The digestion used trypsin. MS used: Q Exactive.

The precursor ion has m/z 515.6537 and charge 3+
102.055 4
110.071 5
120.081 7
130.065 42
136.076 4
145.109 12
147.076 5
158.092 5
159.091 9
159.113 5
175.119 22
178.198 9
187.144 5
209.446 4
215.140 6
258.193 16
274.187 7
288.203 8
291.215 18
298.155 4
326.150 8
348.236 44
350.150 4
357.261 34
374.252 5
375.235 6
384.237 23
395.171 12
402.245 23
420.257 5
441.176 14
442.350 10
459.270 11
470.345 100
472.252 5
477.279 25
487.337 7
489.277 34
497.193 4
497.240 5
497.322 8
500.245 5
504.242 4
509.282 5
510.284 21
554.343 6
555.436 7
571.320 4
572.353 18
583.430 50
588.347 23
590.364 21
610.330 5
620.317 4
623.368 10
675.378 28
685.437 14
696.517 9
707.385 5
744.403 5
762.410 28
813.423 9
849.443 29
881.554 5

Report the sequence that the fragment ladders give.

The precursor is at m/z 515.6537, its charge is 3+, and its neutral mass is 1543.939 Da.

y-ion series, C-terminus onward, starting at 19.018 (water plus a proton):
y1 175.119: +156.101 = R
y2 288.203: +113.084 = L/I
y3 375.235: +87.032 = S
y4 489.277: +114.042 = N
y5 588.347: +99.070 = V
y6 675.378: +87.031 = S
y7 762.410: +87.032 = S
y8 849.443: +87.033 = S
Mass difference, last y ion to MH+: 695.50 = residues left unassigned

From a start of one proton (1.007), the b ions read from the N-terminal end:
b1 258.193: +257.186 = L/I with the terminal +144.10
b2 357.261: +99.068 = V
b3 470.345: +113.084 = L/I
b4 583.430: +113.085 = L/I
b5 696.517: +113.087 = L/I

The peptide that matches is [iTRAQ4plex]-LVLLLSSSVNSLR, with a calculated mass of 1543.942 Da. Note that the steps do not separate L from I.

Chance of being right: 99%
Fragment matches: 175.119 is y1, 288.203 is y2, 375.235 is y3, 489.277 is y4, 588.347 is y5, 675.378 is y6, 762.410 is y7, 849.443 is y8, 258.193 is b1, 357.261 is b2, 470.345 is b3, 583.430 is b4, 696.517 is b5, 158.092 is y1-NH3, 472.252 is y4-NH3, 571.320 is y5-NH3, 744.403 is y7-H2O, 442.350 is a3, 555.436 is a4, 145.109 is intact tag